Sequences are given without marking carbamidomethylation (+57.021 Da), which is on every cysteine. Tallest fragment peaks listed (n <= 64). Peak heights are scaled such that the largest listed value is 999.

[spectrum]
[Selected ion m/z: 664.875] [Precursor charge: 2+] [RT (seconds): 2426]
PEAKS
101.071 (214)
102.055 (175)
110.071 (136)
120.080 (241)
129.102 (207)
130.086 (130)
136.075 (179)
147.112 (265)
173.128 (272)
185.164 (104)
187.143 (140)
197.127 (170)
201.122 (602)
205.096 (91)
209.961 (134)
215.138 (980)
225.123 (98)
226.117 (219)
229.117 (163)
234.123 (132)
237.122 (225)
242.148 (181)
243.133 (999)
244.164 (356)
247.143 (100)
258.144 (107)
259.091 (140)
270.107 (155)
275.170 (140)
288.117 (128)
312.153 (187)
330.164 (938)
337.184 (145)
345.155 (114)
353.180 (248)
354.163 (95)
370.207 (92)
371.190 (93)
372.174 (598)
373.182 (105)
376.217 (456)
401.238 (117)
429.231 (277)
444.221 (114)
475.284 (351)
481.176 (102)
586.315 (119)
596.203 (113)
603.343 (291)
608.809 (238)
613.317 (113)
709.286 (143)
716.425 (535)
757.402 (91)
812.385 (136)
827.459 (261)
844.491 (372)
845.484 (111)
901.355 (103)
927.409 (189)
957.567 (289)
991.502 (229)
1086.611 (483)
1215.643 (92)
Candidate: LEELQLQVTQK (99%)
Calculated monoisotopic mass: 1327.7347 Da
Bonds covered: 10 of 10
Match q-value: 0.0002
Termini: one end was not made by the enzyme
Explained peaks: 147.11 y1, 275.17 y2, 376.22 y3, 475.28 y4, 603.34 y5, 716.43 y6, 844.49 y7, 957.57 y8, 1086.61 y9, 1215.64 y10, 243.13 b2, 372.17 b3, 613.32 b5, 129.10 y1-H2O, 130.09 y1-NH3, 258.14 y2-NH3, 586.32 y5-NH3, 827.46 y7-NH3, 225.12 b2-H2O, 354.16 b3-H2O, 215.14 a2, 173.13 internal VT-CO, 201.12 internal VT, 242.15 internal LQ, 259.09 internal EE, 353.18 internal ELQ-H2O, 370.21 internal QLQ, 371.19 internal ELQ, 101.07 imm Q, 102.06 imm E

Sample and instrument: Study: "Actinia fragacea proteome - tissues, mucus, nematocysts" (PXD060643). Sample: Actinia fragacea. Sample details: extract: SDT buffer protein extract, trypsin digest. The proteins underwent trypsin digestion. Data acquired on Q Exactive HF.